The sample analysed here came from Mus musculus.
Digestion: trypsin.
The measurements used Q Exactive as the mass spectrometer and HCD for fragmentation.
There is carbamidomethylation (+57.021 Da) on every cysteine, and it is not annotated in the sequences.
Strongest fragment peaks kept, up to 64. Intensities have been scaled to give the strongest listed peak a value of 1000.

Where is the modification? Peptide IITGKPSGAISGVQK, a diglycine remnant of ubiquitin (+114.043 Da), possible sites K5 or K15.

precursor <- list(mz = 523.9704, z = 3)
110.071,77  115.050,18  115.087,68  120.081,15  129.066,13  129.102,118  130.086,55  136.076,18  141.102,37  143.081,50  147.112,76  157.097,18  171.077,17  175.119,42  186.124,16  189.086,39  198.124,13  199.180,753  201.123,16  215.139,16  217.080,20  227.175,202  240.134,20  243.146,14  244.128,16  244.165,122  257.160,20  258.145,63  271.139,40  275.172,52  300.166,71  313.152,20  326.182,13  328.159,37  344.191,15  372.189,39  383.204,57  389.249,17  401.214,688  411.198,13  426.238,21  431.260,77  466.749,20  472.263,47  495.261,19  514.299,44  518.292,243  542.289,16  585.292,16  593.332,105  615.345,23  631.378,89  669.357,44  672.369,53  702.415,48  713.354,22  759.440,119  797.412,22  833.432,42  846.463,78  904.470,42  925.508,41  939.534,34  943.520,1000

Result: site K5, IITGK(+114.04)PSGAISGVQK. Placement on K5 fits y6 at 631.378, y8 at 759.440 and y10 at 943.520; placement on K15 does not.

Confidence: very strong, 99%
Peak annotations:
129.066,internal GA
129.102,y1-H2O
130.086,y1-NH3
147.112,y1
157.097,internal GV
199.180,a2
201.123,internal IS
215.139,internal IT
227.175,b2
244.128,internal SGV
257.160,y2-H2O
258.145,y2-NH3
275.172,y2
300.166,internal GK(+114.04)
313.152,internal PSGA
372.189,internal SGVQ
383.204,internal TGK(+114.04)-H2O
401.214,internal TGK(+114.04)
426.238,b8-NH3++
431.260,y4
472.263,y10++
514.299,internal ITGK(+114.04)
518.292,y5
593.332,y11++
631.378,y6
672.369,y13++
702.415,y7
759.440,y8
846.463,y9
925.508,y10-H2O
939.534,b9
943.520,y10